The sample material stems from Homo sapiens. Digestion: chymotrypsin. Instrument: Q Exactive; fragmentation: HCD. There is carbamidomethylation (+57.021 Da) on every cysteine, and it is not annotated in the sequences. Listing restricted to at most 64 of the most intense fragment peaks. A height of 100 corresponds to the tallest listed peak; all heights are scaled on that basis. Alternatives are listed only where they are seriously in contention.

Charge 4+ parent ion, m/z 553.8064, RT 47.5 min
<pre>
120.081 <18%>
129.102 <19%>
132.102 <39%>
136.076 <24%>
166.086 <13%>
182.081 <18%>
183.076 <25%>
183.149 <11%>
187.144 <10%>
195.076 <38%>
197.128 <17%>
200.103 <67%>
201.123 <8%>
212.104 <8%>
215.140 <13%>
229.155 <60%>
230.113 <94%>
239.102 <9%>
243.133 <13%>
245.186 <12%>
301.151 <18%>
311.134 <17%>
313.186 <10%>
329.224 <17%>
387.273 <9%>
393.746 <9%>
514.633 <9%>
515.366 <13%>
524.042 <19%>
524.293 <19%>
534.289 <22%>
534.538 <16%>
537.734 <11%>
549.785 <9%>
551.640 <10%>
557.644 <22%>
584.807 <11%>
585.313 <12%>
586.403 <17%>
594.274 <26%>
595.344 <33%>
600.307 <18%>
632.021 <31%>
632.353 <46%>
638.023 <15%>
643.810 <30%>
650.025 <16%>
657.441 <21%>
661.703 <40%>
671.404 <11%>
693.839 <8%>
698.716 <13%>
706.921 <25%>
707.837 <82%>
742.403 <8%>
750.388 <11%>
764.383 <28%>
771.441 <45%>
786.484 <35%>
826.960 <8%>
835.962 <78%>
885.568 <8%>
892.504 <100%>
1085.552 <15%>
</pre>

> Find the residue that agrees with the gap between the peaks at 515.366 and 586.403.
gap=71.037; residue=alanine (A); residue mass=71.037

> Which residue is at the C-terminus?
L/I (leucine or isoleucine).

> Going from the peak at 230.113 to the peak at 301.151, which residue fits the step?
Observed 71.038, residue mass 71.037, matched to alanine (A).

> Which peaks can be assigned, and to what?
y1 +L = 132.102; y3 +VR = 387.273; y4 +K = 515.366; y5 +A = 586.403; y6 +A = 657.441; y6(2+) = 329.224; y7 +E = 786.484; y7(2+) = 393.746; y12(2+) = 671.404; y13(2+) +A = 706.921; y14(2+) +E = 771.441; y14(3+) = 514.633; y15(2+) +E = 835.962; y15(3+) = 557.644; y16(2+) +L = 892.504; y16(3+) = 595.344; y17(3+) +Q = 638.023; y18(3+) +A = 661.703; b2 +TQ = 230.113; b3 +A = 301.151; y15-H2O(2+) = 826.960; b2-H2O = 212.104; QA internal = 200.103; LE-CO internal = 215.140; LE internal = 243.133; AQL internal = 313.186

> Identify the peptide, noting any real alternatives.
TQAQLEEATRQAVEAAKVRL [99%]

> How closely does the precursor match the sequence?
m/z calculated: 553.8066. Resulting error: -0.3 ppm.

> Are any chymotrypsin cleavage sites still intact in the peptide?
The count is 1, after L5.

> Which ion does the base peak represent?
mz=892.504; ion=y16(2+); description=the last 16 residues (LEEATRQAVEAAKVRL), charge 2+

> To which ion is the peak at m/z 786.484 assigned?
The ion y7 accounts for m/z 786.484: the last 7 residues (EAAKVRL), charge 1+.